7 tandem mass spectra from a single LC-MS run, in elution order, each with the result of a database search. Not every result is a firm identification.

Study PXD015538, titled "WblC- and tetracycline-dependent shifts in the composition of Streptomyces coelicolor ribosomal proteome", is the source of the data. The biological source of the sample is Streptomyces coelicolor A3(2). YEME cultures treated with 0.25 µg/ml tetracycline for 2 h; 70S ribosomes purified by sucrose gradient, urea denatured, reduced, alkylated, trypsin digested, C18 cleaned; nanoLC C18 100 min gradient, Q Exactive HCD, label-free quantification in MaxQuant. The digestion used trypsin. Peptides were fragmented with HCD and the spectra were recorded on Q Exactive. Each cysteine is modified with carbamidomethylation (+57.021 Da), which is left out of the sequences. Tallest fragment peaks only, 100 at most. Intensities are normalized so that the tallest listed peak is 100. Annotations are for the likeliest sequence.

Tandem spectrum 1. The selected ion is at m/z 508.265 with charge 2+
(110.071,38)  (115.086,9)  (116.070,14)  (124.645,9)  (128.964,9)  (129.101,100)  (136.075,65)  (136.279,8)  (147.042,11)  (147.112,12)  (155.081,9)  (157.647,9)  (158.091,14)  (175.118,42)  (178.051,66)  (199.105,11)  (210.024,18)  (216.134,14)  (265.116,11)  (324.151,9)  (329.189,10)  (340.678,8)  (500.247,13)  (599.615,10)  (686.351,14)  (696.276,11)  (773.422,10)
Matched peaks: none
Sequences that fit: unknown
Measured neutral mass: 1014.515 Da

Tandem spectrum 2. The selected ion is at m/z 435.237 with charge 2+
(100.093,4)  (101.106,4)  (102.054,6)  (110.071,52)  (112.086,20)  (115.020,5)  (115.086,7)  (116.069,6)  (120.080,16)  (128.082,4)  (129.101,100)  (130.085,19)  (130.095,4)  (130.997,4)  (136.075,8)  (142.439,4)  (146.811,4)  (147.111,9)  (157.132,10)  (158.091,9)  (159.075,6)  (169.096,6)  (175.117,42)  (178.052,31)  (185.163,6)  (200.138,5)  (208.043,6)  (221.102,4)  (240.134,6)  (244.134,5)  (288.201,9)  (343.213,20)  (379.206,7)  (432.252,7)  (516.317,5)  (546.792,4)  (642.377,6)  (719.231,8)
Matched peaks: none
Sequences that fit: not identified
Measured neutral mass: 868.459 Da

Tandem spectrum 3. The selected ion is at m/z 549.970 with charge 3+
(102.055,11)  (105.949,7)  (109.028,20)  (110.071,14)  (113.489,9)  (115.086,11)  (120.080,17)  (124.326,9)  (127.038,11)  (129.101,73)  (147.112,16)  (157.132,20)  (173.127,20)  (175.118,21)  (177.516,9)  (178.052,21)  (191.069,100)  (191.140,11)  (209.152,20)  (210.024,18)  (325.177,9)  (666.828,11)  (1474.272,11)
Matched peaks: none
Sequences that fit: no confident match
Measured neutral mass: 1646.888 Da

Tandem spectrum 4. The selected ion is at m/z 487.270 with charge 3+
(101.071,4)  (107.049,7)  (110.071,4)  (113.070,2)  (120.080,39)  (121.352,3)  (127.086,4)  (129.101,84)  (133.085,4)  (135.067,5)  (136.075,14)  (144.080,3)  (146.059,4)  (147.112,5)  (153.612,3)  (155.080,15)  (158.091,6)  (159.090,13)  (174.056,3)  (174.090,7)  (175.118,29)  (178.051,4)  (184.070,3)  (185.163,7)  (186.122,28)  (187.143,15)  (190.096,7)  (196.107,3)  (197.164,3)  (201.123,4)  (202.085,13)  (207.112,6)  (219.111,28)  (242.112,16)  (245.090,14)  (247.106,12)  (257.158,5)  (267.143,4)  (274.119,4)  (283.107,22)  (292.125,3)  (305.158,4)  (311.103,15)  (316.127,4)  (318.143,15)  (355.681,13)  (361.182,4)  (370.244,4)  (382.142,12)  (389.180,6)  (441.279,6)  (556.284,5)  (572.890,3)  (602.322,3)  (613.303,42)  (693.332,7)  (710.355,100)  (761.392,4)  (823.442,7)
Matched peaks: none
Sequences that fit: unidentified
Measured neutral mass: 1458.788 Da

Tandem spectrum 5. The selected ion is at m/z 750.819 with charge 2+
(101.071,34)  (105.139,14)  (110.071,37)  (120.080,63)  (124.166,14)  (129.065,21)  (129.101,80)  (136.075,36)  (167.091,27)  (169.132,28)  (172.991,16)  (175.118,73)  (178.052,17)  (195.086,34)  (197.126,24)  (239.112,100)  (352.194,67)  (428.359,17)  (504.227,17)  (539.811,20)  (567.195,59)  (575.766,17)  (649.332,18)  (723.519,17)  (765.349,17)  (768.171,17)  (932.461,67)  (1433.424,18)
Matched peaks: none
Sequences that fit: unidentified
Measured neutral mass: 1499.623 Da

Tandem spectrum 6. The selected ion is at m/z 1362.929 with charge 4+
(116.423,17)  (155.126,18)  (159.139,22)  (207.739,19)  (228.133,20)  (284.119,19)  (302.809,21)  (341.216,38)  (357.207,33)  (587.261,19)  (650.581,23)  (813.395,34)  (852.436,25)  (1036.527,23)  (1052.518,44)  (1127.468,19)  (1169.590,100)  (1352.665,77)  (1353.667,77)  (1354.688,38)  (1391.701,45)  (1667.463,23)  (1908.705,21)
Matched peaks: none
Sequences that fit: no confident match
Measured neutral mass: 5447.687 Da

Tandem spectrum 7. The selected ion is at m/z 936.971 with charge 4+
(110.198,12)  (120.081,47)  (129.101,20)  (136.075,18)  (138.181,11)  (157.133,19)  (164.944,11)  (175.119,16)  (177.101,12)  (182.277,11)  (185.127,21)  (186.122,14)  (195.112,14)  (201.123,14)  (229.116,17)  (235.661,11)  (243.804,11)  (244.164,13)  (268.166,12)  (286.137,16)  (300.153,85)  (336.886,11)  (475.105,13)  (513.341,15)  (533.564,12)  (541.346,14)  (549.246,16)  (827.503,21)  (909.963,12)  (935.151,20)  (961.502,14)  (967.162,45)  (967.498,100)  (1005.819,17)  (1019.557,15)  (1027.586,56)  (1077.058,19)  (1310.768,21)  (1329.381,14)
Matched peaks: 175.119 y1 +R, 541.346 y5, 827.503 y8 +GTK, 1027.586 y10 +AE, 1310.768 y13 +LGI, 967.162 y27^3, 185.127 b2 +AL, 300.153 b3 +D, 157.133 a2, 186.122 int KG, 195.112 int PP, 201.123 int LD-CO, 229.116 int LD, 286.137 int DLG, 120.081 imm. F, 136.075 imm. Y, 967.498 y27^3 iso1
Sequences that fit:
1) ALDLGFNDPPETYSTSPHLYTDLGIAEGTKGVLPR, probability 0.60
2) something else, probability 0.40
Measured neutral mass: 3743.855 Da